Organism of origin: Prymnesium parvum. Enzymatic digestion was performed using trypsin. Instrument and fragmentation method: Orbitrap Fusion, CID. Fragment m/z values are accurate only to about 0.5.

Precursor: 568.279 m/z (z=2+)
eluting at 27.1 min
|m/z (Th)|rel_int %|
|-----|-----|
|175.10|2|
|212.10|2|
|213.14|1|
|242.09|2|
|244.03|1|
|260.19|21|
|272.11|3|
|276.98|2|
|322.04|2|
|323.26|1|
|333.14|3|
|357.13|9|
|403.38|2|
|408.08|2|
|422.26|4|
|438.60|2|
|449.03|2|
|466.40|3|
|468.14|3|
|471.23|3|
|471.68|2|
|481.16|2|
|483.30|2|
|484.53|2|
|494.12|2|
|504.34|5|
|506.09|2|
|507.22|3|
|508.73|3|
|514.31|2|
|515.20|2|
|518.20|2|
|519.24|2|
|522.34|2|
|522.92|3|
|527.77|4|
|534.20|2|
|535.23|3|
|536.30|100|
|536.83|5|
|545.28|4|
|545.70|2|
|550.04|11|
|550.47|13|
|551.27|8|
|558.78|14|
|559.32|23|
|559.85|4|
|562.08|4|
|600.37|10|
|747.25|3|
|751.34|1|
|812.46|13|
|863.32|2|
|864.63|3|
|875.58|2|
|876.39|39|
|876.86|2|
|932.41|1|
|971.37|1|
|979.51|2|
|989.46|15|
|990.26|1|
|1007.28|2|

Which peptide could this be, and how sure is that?
#1 RWQEM[+15.9949]EIK - 99%

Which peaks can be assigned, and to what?
mz,ion
536.30,y4+
876.39,b6+
559.32,parent-H2O++
260.19,y2+
989.46,b7+
600.37,b4+
333.14,y5++
747.25,b5+
471.23,b3+
518.20,y4-H2O+
979.51,y7+

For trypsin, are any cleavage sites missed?
1 skipped, after R1.

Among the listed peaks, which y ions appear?
y2, y4, y5 and y7.